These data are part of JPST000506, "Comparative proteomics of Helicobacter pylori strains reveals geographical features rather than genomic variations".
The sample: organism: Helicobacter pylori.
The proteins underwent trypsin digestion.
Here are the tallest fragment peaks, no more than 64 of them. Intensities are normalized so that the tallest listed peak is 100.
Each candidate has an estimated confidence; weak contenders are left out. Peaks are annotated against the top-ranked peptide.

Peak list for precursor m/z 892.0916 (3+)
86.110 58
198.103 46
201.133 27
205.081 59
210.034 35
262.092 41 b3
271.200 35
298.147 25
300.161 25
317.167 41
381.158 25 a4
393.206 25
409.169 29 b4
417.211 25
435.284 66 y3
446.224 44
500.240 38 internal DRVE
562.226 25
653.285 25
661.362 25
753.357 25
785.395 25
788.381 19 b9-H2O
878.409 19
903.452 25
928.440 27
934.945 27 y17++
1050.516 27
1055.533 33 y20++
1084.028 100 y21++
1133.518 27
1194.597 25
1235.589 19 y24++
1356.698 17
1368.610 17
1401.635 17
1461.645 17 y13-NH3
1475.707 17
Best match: M[Oxidation]GGFVGGAIGGYIGSEVGDRVEDFIR - fairly high, 90%
Molecular formula: C117H180N32O38S
Calculated mass: 2673.2857 Da
Share of listed intensity explained: 35%
Cleavages seen: 7 of 25
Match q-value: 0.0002
Stretches of unproven order: M1-G2, G7-I9, G10-D23, F24-R26